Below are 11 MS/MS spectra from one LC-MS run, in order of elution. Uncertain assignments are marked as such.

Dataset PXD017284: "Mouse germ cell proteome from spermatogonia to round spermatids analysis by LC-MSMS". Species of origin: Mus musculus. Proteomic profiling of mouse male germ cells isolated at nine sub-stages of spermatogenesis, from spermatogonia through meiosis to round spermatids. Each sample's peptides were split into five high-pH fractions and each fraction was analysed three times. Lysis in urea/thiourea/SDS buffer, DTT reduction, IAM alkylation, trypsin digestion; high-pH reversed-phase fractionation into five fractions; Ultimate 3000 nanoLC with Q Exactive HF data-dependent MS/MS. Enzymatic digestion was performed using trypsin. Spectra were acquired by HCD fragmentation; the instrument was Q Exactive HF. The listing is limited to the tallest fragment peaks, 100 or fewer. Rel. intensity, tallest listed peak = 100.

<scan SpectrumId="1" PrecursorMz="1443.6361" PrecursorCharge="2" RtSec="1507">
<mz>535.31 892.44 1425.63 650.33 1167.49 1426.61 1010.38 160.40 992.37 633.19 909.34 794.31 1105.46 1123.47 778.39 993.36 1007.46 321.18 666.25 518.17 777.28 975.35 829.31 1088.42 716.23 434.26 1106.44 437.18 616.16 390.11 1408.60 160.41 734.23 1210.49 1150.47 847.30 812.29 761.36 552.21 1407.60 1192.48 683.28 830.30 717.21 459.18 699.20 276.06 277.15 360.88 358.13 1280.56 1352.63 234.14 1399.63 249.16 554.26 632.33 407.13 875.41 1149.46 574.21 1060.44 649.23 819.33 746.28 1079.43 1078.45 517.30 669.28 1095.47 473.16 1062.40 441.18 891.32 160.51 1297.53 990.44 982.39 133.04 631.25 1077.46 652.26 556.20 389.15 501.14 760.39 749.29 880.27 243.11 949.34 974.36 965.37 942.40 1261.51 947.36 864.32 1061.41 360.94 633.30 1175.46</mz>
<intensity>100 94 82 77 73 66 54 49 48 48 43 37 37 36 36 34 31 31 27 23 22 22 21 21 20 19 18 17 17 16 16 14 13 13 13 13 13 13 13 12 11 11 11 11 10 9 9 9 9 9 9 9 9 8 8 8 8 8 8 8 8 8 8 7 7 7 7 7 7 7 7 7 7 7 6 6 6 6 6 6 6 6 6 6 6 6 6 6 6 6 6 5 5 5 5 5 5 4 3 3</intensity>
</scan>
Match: NASSSSDNWSHSQSSETIVSDGSTLSSK isolated at M+1
Reliability: 60%
Alternative assignments: none of these (40%)
Ions assigned:
m/z 234.14: y2
m/z 321.18: y3
m/z 434.26: y4
m/z 517.30: y5-18
m/z 535.31: y5
m/z 1123.47: b22-18(2+)

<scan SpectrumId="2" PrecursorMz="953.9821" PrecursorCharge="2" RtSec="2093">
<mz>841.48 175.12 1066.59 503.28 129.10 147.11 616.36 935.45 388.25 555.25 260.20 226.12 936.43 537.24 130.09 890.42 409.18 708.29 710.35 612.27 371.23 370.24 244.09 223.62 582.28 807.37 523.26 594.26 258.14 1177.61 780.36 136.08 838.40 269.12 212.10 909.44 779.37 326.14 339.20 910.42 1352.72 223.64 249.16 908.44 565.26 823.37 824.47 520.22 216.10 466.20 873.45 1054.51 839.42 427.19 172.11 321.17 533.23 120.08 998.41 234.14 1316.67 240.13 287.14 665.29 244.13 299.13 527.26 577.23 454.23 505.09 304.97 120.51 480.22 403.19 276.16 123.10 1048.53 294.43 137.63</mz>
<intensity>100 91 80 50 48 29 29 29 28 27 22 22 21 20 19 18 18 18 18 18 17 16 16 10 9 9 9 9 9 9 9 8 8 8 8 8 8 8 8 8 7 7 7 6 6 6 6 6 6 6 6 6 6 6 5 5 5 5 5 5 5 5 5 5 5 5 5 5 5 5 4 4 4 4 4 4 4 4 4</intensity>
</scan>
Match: ASAGPGGGGTQPQPQLN(+0.98)QLK
Reliability: 99%
Mods: deamidation on N17
Monoisotopic mass: 1905.9545 Da
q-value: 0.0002
From protein: Probable ATP-dependent RNA helicase DDX6 (Ddx6, P54823)
Species: Mus musculus
Order taken from the database: A1-A3, P5-G8, T10-Q11, P12-Q13, P14-Q15
Ions assigned:
m/z 129.10: y1-18
m/z 130.09: y1-17
m/z 147.11: y1
m/z 212.10: b3-18
m/z 216.10: internal-SAG
m/z 226.12: internal-QP
m/z 244.09: internal-N(+0.98)Q
m/z 260.20: y2
m/z 269.12: b4-18
m/z 287.14: b4
m/z 326.14: internal-PGGGG
m/z 339.20: internal-PQL
m/z 370.24: y3-18
m/z 371.23: y3-17
m/z 388.25: y3
m/z 427.19: internal-PGGGGT
m/z 454.23: internal-PQLN(+0.98)
m/z 480.22: b7-18
m/z 503.28: y4
m/z 537.24: b8-18
m/z 555.25: b8
m/z 594.26: b9-18
m/z 612.27: b9
m/z 616.36: y5
m/z 823.37: b11-18
m/z 824.47: y7-17
m/z 839.42: y17(2+)
m/z 841.48: y7
m/z 1066.59: y9
m/z 1177.61: y10-17
m/z 1352.72: y12

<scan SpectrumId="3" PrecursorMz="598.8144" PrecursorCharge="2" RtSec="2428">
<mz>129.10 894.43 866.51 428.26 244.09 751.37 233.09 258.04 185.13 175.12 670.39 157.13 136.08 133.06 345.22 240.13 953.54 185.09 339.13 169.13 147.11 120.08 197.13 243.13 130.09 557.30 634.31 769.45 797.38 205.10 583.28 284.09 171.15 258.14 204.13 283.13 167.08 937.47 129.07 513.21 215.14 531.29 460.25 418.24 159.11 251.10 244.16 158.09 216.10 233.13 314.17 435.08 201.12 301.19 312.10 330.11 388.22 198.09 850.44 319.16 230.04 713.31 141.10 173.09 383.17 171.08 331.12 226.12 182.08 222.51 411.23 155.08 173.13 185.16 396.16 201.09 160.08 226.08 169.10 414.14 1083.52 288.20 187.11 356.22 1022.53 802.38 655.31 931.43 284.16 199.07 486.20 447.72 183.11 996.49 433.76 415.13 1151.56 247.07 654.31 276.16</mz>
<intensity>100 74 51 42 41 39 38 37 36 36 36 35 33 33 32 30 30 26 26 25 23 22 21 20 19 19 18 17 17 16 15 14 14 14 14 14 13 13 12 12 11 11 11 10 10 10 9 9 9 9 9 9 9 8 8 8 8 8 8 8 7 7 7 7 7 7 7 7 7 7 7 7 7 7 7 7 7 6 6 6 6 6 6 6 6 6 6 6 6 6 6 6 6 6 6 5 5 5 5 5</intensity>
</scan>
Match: N(+0.98)QSPVLEPVGR
Reliability: 90%
Alternative assignments: NQ(+0.98)SPVLEPVGR (10%)
The peaks do not settle the modification site.
Mods: deamidation on N1
Monoisotopic mass: 1195.6197 Da
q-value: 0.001
From protein: Ribosomal protein S6 kinase alpha-3 (Rps6ka3, P18654)
Species: Mus musculus
Order taken from the database: N1-Q2, P8-G10
Ions assigned (top candidate):
m/z 158.09: y1-17
m/z 175.12: y1
m/z 216.10: a2
m/z 226.08: b2-18
m/z 244.09: b2
m/z 284.16: internal-SPV
m/z 331.12: b3
m/z 411.23: y4-17
m/z 428.26: y4
m/z 433.76: y8(2+)
m/z 557.30: y5
m/z 670.39: y6
m/z 769.45: y7
m/z 866.51: y8
m/z 953.54: y9

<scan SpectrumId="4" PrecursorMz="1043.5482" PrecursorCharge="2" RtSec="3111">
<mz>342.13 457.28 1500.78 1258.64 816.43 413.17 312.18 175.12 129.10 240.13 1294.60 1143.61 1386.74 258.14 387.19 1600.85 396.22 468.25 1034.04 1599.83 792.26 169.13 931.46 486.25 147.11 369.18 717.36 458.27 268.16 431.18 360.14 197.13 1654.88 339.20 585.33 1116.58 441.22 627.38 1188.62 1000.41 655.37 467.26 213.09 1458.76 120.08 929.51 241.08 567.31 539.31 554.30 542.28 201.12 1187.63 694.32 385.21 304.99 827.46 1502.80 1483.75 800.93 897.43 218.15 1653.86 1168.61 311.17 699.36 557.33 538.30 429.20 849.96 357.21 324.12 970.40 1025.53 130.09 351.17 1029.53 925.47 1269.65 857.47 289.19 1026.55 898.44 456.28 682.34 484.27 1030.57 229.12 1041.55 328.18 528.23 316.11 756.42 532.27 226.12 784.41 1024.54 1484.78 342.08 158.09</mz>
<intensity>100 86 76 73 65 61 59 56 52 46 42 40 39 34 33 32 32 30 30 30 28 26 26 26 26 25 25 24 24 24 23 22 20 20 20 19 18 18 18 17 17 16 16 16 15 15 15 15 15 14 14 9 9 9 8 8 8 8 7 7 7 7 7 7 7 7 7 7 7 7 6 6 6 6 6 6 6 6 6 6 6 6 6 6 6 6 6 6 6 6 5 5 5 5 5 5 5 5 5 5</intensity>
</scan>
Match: EKEVVNKDVLDVYIEHR isolated at M+1
Reliability: 99%
Mods: none
Monoisotopic mass: 2084.0902 Da
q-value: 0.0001
From protein: DNA replication licensing factor MCM7 (Mcm7, Q61881)
Species: Mus musculus
Order taken from the database: E1-K2
Ions assigned:
m/z 158.09: y1-17
m/z 175.12: y1
m/z 201.12: internal-EV-28
m/z 229.12: internal-EV
m/z 240.13: b2-18
m/z 258.14: b2
m/z 312.18: y2
m/z 328.18: internal-EVV
m/z 339.20: internal-KEV-18
m/z 357.21: internal-KEV
m/z 369.18: b3-18
m/z 387.19: b3
m/z 441.22: y3
m/z 456.28: internal-KEVV
m/z 468.25: b4-18
m/z 486.25: b4
m/z 554.30: y4
m/z 557.33: a5
m/z 567.31: b5-18
m/z 585.33: b5
m/z 682.34: b6-17
m/z 699.36: b6
m/z 717.36: y5
m/z 816.43: y6
m/z 827.46: b7
m/z 849.96: y14(2+)
m/z 925.47: b8-17
m/z 931.46: y7
m/z 1024.54: b9-17
m/z 1025.53: b9-17 13C
m/z 1026.55: y8-18
m/z 1034.04: precursor-18(2+)
m/z 1041.55: b9
m/z 1143.61: y9
m/z 1258.64: y10
m/z 1269.65: b11
m/z 1386.74: y11
m/z 1483.75: y12-17
m/z 1500.78: y12
m/z 1599.83: y13
m/z 1600.85: y13 13C

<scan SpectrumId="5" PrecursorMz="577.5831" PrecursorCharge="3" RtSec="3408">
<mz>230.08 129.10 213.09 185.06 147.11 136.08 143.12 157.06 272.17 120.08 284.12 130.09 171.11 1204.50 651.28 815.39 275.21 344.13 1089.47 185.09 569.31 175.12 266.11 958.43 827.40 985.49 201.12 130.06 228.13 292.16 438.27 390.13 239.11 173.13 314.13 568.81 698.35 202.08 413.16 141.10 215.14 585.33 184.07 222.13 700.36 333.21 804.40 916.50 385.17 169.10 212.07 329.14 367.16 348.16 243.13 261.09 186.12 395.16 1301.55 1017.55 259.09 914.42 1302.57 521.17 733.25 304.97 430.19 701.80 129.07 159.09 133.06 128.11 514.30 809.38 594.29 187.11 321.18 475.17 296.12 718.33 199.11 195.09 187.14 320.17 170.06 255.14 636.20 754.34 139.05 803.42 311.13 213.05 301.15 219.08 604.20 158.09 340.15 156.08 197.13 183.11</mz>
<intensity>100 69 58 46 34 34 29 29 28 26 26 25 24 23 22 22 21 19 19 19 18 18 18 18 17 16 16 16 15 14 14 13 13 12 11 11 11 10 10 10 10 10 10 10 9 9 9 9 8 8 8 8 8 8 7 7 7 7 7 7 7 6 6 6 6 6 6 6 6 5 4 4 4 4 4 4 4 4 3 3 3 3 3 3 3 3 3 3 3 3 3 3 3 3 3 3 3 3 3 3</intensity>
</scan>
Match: NN(+0.98)VTPDMMEEMYKK
Reliability: 75%
Alternative assignments: N(+0.98)NVTPDMMEEMYKK (25%)
The peaks do not settle the modification site.
From protein: Large ribosomal subunit protein uL18 (Rpl5, P47962)
Species: Mus musculus
Ions assigned (top candidate):
m/z 129.10: y1-18
m/z 130.09: y1-17
m/z 136.08: Y immonium
m/z 147.11: y1
m/z 202.08: a2
m/z 212.07: b2-18
m/z 213.05: b2-17
m/z 230.08: b2
m/z 275.21: y2
m/z 296.12: internal-TPD-18
m/z 301.15: a3
m/z 311.13: b3-18
m/z 314.13: internal-TPD
m/z 329.14: b3
m/z 344.13: internal-PDM
m/z 390.13: internal-MEE
m/z 413.16: b4-17
m/z 430.19: b4
m/z 438.27: y3
m/z 475.17: internal-PDMM
m/z 521.17: internal-MMEE
m/z 569.31: y4
m/z 651.28: y10(2+)
m/z 698.35: y5
m/z 701.80: y11(2+)
m/z 733.25: internal-PDMMEE
m/z 809.38: y6-18
m/z 827.40: y6
m/z 958.43: y7
m/z 1089.47: y8
m/z 1204.50: y9
m/z 1301.55: y10

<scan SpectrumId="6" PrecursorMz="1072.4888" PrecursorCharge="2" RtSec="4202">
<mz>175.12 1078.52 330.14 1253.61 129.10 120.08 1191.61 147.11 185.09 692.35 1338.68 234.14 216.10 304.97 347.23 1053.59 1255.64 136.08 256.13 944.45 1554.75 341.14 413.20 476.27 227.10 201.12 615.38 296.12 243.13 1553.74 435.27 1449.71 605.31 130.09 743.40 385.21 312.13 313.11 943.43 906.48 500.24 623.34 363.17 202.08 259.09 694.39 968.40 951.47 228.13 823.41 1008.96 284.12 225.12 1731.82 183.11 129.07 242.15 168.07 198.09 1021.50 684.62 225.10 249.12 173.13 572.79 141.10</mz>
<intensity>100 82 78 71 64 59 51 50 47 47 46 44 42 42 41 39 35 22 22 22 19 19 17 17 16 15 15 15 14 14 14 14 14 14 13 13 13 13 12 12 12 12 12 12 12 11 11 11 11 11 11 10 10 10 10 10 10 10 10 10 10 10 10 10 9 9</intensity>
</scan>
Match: NSQMESQFLGDTISEESLK isolated at M+1
Reliability: 65%
Alternative assignments: NSQMESQ(+0.98)FLGDTISEESLK (35%)
The 1 Da shift has two readings: isotope or deamidation.
From protein: Outer kinetochore KNL1 complex subunit KNL1 (Knl1, Q66JQ7)
Species: Mus musculus
Ions assigned (top candidate):
m/z 120.08: F immonium
m/z 129.10: y1-18
m/z 130.09: y1-17
m/z 147.11: y1
m/z 202.08: b2
m/z 312.13: b3-18
m/z 313.11: b3-17
m/z 330.14: b3
m/z 347.23: y3
m/z 363.17: internal-SQF
m/z 476.27: y4
m/z 605.31: y5
m/z 692.35: y6
m/z 906.48: y8
m/z 1021.50: y9
m/z 1078.52: y10
m/z 1191.61: y11
m/z 1338.68: y12
m/z 1449.71: y13-17

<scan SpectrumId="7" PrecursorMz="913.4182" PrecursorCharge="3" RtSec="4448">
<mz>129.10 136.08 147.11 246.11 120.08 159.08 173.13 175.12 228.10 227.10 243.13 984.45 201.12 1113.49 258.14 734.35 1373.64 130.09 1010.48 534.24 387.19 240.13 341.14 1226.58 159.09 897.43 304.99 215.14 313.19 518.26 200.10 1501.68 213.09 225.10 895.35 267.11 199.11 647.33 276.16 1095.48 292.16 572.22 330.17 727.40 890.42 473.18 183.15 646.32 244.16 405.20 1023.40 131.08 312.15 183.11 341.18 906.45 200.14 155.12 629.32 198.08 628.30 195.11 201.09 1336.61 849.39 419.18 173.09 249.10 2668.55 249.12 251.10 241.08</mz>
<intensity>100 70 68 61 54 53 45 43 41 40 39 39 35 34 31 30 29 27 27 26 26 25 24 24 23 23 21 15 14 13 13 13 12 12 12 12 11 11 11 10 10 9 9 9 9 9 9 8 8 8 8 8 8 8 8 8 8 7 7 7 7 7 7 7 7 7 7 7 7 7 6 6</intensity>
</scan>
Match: TGSIEDDPEYKQFLESYSLEEEK isolated at M+2
Reliability: 98%
Mods: none
Monoisotopic mass: 2735.2338 Da
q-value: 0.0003
Order taken from the database: T1-G2, I4-K11
Ions assigned:
m/z 120.08: F immonium
m/z 129.10: y1-18
m/z 130.09: y1-17
m/z 131.08: a2
m/z 136.08: Y immonium
m/z 147.11: y1
m/z 159.08: b2
m/z 173.13: internal-SI-28
m/z 183.11: internal-SI-18
m/z 199.11: internal-PE-28
m/z 201.12: internal-SI
m/z 213.09: internal-DP
m/z 215.14: internal-IE-28
m/z 227.10: internal-PE
m/z 228.10: b3-18
m/z 243.13: internal-IE
m/z 246.11: b3
m/z 251.10: internal-SY
m/z 258.14: y2-18
m/z 276.16: y2
m/z 292.16: internal-YK
m/z 312.15: internal-SIE-18
m/z 330.17: internal-SIE
m/z 341.18: b4-18
m/z 387.19: y3-18
m/z 405.20: y3
m/z 518.26: internal-PEYK
m/z 534.24: y4
m/z 629.32: y5-18
m/z 646.32: internal-PEYKQ
m/z 647.33: y5
m/z 734.35: y6
m/z 897.43: y7
m/z 984.45: y8
m/z 1095.48: y9-18
m/z 1113.49: y9
m/z 1226.58: y10
m/z 1373.64: y11
m/z 1501.68: y12

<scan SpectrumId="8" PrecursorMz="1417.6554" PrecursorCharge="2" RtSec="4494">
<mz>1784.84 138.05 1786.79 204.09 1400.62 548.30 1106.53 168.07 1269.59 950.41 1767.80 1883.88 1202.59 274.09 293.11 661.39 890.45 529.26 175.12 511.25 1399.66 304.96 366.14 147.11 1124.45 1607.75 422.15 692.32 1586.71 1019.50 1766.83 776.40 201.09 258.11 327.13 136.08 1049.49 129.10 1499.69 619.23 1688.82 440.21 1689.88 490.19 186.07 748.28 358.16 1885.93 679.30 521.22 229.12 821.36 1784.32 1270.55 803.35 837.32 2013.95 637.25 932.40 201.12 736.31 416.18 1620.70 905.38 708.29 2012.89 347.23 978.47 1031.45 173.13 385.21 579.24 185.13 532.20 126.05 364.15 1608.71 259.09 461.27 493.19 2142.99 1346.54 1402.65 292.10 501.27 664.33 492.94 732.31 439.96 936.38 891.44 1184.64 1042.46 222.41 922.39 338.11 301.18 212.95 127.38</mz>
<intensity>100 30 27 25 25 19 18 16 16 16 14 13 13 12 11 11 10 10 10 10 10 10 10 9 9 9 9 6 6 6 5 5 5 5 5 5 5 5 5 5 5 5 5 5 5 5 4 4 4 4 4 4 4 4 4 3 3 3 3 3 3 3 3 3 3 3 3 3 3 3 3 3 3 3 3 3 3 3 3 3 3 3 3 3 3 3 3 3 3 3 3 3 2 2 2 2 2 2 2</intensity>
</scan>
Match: LAEGSAYEEVPTSVMYSENDISNSIK isolated at M+1
Reliability: 99%
Mods: none
Monoisotopic mass: 2832.3011 Da
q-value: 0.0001
From protein: 1-phosphatidylinositol 4,5-bisphosphate phosphodiesterase gamma-1 (Plcg1, Q62077)
Species: Mus musculus
Order taken from the database: L1-A2, E3-A6, P11-T12, S24-I25
Ions assigned:
m/z 129.10: y1-18
m/z 136.08: Y immonium
m/z 147.11: y1
m/z 173.13: internal-IS-28
m/z 185.13: b2
m/z 201.09: internal-AE
m/z 201.12: internal-IS
m/z 229.12: internal-EV
m/z 258.11: internal-AEG
m/z 259.09: internal-EE
m/z 293.11: internal-YE
m/z 347.23: y3
m/z 364.15: internal-AYE
m/z 422.15: internal-YEE
m/z 440.21: b5-18
m/z 461.27: y4
m/z 493.19: internal-AYEE
m/z 501.27: a6
m/z 511.25: b6-18
m/z 521.22: internal-YEEV
m/z 529.26: b6
m/z 548.30: y5
m/z 661.39: y6
m/z 692.32: b7
m/z 776.40: y7
m/z 803.35: b8-18
m/z 821.36: b8
m/z 890.45: y8
m/z 932.40: b9-18
m/z 950.41: b9
m/z 1019.50: y9
m/z 1031.45: b10-18
m/z 1049.49: b10
m/z 1106.53: y10
m/z 1269.59: y11
m/z 1400.62: y12
m/z 1499.69: y13
m/z 1586.71: y14
m/z 1766.83: y16-18
m/z 1767.80: y16-17
m/z 1784.84: y16
m/z 1883.88: y17

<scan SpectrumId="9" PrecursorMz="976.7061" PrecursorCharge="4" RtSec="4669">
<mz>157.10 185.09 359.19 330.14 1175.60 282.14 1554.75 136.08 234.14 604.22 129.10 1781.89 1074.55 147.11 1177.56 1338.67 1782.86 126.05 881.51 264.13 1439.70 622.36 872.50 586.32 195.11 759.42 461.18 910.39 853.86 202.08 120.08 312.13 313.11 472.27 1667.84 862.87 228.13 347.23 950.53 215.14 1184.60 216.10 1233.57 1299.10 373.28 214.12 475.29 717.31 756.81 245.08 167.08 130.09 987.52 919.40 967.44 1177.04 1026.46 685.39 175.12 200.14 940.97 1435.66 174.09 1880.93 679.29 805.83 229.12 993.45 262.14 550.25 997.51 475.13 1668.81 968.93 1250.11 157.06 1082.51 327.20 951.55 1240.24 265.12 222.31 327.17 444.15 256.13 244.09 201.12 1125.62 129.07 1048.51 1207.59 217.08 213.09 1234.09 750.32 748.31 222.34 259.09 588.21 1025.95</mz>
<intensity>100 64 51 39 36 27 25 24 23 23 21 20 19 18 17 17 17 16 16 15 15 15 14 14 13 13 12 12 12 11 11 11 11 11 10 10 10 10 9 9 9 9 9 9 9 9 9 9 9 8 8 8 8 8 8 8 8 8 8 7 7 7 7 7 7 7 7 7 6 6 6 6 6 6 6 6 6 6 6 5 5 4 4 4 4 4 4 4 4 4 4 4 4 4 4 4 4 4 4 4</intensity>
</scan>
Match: SPPPPEEEAKDEEEDQTLVNLDTYTSDLHFQISK isolated at M+2
Reliability: 98%
Mods: none
Monoisotopic mass: 3900.8065 Da
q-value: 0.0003
From protein: Heterogeneous nuclear ribonucleoprotein U-like protein 2 (Hnrnpul2, Q00PI9)
Species: Mus musculus
Order taken from the database: S1-P2, P4-D11, E14-T17
Ions assigned:
m/z 120.08: F immonium
m/z 129.10: y1-18
m/z 130.09: y1-17
m/z 136.08: Y immonium
m/z 147.11: y1
m/z 157.10: a2
m/z 167.08: b2-18
m/z 185.09: b2
m/z 195.11: internal-PP
m/z 200.14: internal-AK
m/z 201.12: internal-IS
m/z 214.12: internal-VN
m/z 215.14: internal-TL
m/z 216.10: internal-DQ-28
m/z 217.08: internal-DT
m/z 228.13: internal-NL
m/z 229.12: internal-LD
m/z 234.14: y2
m/z 244.09: internal-DQ
m/z 245.08: internal-DE
m/z 259.09: internal-EE
m/z 264.13: b3-18
m/z 265.12: internal-TY
m/z 282.14: b3
m/z 327.20: internal-LVN
m/z 347.23: y3
m/z 475.29: y4
m/z 550.25: internal-PPPEE
m/z 622.36: y5
m/z 679.29: internal-PPPEEE
m/z 759.42: y6
m/z 872.50: y7
m/z 940.97: y16(2+)
m/z 987.52: y8
m/z 997.51: y17(2+)
m/z 1074.55: y9
m/z 1175.60: y10
m/z 1177.56: b11
m/z 1207.59: y31(3+)
m/z 1234.09: y21(2+)
m/z 1338.67: y11
m/z 1439.70: y12
m/z 1554.75: y13
m/z 1667.84: y14
m/z 1781.89: y15
m/z 1880.93: y16

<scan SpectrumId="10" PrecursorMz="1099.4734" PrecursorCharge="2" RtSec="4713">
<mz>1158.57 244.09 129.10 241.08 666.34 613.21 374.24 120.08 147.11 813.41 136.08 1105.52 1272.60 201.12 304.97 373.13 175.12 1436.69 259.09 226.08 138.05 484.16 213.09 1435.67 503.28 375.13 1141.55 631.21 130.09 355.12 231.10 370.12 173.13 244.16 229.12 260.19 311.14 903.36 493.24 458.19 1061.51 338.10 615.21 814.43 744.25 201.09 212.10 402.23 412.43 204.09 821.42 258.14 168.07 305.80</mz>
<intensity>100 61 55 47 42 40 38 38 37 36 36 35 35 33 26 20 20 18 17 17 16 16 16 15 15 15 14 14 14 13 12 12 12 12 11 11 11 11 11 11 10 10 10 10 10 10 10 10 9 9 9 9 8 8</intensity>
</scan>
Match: EEENEMYNPTFFYENLK isolated at M+1
Reliability: 99%
Mods: none
Monoisotopic mass: 2195.9358 Da
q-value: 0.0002
From protein: U11/U12 small nuclear ribonucleoprotein 48 kDa protein (Snrnp48, Q9D361)
Species: Mus musculus
Order taken from the database: E3-E5, T10-F11
Ions assigned:
m/z 120.08: F immonium
m/z 129.10: y1-18
m/z 130.09: y1-17
m/z 136.08: Y immonium
m/z 147.11: y1
m/z 212.10: internal-NP
m/z 226.08: internal-EN-18
m/z 231.10: a2
m/z 241.08: b2-18
m/z 244.09: internal-EN
m/z 259.09: b2
m/z 260.19: y2
m/z 311.14: internal-FY
m/z 355.12: internal-EEN-18
m/z 370.12: b3-18
m/z 373.13: internal-EEN
m/z 374.24: y3
m/z 375.13: internal-NEM
m/z 484.16: b4-18
m/z 493.24: internal-PTFF
m/z 503.28: y4
m/z 613.21: b5-18
m/z 631.21: b5
m/z 666.34: y5
m/z 744.25: b6-18
m/z 813.41: y6
m/z 1061.51: y8
m/z 1141.55: y9-17
m/z 1158.57: y9
m/z 1272.60: y10
m/z 1435.67: y11

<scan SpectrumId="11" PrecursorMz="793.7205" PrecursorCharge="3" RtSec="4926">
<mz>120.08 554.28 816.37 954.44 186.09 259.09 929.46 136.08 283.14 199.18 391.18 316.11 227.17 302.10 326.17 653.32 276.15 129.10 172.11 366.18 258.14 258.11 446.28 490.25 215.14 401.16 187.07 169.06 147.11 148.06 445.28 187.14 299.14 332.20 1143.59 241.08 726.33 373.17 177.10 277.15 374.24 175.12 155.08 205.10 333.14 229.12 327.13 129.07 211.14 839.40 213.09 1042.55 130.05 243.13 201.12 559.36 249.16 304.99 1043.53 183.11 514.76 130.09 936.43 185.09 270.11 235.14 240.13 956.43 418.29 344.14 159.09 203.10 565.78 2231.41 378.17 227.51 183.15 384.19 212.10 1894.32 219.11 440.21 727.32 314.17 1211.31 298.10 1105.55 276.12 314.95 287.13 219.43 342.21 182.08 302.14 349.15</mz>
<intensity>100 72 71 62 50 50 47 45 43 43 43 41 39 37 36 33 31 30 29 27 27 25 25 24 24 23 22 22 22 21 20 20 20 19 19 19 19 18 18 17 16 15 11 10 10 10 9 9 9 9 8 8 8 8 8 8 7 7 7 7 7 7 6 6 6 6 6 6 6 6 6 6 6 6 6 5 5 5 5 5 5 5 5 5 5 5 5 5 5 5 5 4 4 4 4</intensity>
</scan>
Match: VN(+0.98)GEPLDLDPGQTLIYYVDEK
Reliability: 98%
Mods: deamidation on N2
Monoisotopic mass: 2378.1529 Da
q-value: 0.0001
Order taken from the database: V1-E4, P5-D7, P10-Q12
Ions assigned:
m/z 129.10: y1-18
m/z 130.09: y1-17
m/z 136.08: Y immonium
m/z 147.11: y1
m/z 258.14: y2-18
m/z 270.11: internal-DPG
m/z 276.15: y2
m/z 283.14: internal-PGQ
m/z 287.13: internal-GQT
m/z 302.10: internal-N(+0.98)GE
m/z 326.17: internal-PLD
m/z 344.14: internal-DLD
m/z 373.17: y3-18
m/z 378.17: internal-YVD
m/z 384.19: internal-PGQT
m/z 391.18: y3
m/z 401.16: b4
m/z 490.25: y4
m/z 554.28: internal-PLDLD
m/z 653.32: y5
m/z 726.33: b7
m/z 816.37: y6
m/z 839.40: b8
m/z 929.46: y7
m/z 936.43: b9-18
m/z 954.44: b9
m/z 1042.55: y8
m/z 1143.59: y9